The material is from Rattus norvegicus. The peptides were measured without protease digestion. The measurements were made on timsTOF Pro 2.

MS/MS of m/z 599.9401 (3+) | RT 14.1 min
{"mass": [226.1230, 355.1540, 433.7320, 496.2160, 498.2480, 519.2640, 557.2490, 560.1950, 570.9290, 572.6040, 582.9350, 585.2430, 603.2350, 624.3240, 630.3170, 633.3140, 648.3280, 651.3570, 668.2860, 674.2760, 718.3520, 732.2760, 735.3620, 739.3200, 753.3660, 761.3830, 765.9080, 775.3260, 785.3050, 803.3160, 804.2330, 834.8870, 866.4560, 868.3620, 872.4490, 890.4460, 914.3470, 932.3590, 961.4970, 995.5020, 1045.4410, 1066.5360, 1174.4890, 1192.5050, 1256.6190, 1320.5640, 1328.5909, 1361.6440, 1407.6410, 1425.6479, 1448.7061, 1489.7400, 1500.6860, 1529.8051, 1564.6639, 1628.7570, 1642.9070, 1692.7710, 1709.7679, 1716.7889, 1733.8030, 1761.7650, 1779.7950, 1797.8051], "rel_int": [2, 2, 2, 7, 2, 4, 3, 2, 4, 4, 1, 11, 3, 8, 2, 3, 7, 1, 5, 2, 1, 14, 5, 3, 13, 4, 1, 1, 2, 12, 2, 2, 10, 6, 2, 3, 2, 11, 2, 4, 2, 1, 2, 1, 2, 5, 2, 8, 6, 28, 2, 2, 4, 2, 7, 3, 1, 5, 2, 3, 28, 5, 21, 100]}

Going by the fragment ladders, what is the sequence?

Precursor neutral mass is 1796.798 Da (m/z 599.9401, charge state 3+).

Start at 19.018 (water plus a proton) and follow the y series from the C-terminus:
y(n) 624.3240: +605.3062 = an unassigned stretch
y(n) 753.3660: +129.0420 = E
y(n) 866.4560: +113.0900 = L/I
y(n) 995.5020: +129.0460 = E
y(n) 1066.5360: +71.0340 = A
y(n) 1328.5909: +262.0549 = maybe D + M(+15.99); order not shown
y(n) 1425.6479: +97.0570 = P
Whole peptide (MH+) minus the last y ion: 372.16 = tentatively W + W

The b series goes from the N-terminus, and its starting value is a proton (1.007):
b(n) 585.2430: +584.2357 = an unassigned stretch
b(n) 732.2760: +147.0330 = M(+15.99)
b(n) 803.3160: +71.0400 = A
b(n) 932.3590: +129.0430 = E
b(n) 1045.4410: +113.0820 = L/I
b(n) 1174.4890: +129.0480 = E
b(n) 1564.6639: +390.1749 = an unassigned stretch
b(n) 1692.7710: +128.1071 = K
Step from the final b ion to the whole peptide (MH+ - H2O): 87.02 = S

Between the cleavages of b 585.2430 and y 1328.5909, by the precursor mass: 115.02 = D

Combined: {372.16}PDM(+15.99)AELE{390.1749}KS. These steps give only the mass of each gap. Leu and Ile weigh the same, so both are written L.

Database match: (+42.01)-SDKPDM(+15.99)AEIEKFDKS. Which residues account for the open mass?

372.16 = (+42.01)-SDK (calculated 372.164)
390.1749 = KFD (calculated 390.190)
Peptide mass: 1796.814 Da (calculated).

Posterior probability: 0.99
Peak labels:
ion	m/z
b3-H2O	355.1540
y7++	433.7320
y8++	498.2480
a5	557.2490
PDM(+15.99)AE internal	560.1950
b5	585.2430
y5	624.3240
b6-CH4SO	668.2860
b6	732.2760
y6-H2O	735.3620
b7-CH4SO	739.3200
y6	753.3660
a7	775.3260
b7-H2O	785.3050
b7	803.3160
y14++	834.8870
y7	866.4560
b8-CH4SO	868.3620
b8-H2O	914.3470
b8	932.3590
y8	995.5020
b9	1045.4410
y9	1066.5360
b10	1174.4890
y11	1328.5909
y12-CH4SO	1361.6440
y12-H2O	1407.6410
y12	1425.6479
y13-CH4SO	1489.7400
b13-CH4SO	1500.6860
b13	1564.6639
b14-CH4SO	1628.7570
b14	1692.7710
precursor	1797.8051